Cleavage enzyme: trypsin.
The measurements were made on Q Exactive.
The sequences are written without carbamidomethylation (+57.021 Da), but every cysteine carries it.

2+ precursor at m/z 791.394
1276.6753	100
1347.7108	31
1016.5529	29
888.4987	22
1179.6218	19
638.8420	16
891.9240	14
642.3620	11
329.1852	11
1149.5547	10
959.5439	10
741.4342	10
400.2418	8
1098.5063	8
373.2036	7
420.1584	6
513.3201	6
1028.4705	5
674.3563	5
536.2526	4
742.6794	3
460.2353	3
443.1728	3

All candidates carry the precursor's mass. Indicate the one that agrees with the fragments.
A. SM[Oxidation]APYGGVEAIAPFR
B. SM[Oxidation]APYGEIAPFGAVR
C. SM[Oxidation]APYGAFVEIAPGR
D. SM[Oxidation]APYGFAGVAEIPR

Answer: C
Matched b and y ions stand at 7 for A, 7 for B, 11 for C and 8 for D.

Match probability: 99%
Peak annotations: {"y5": 513.32, "y6": 642.36, "y7": 741.43, "y8": 888.50, "y9": 959.54, "y10": 1016.55, "y11": 1179.62, "y12": 1276.68, "y12 2+": 638.84, "y13": 1347.71, "y13 2+": 674.36, "int PYGAF": 536.25}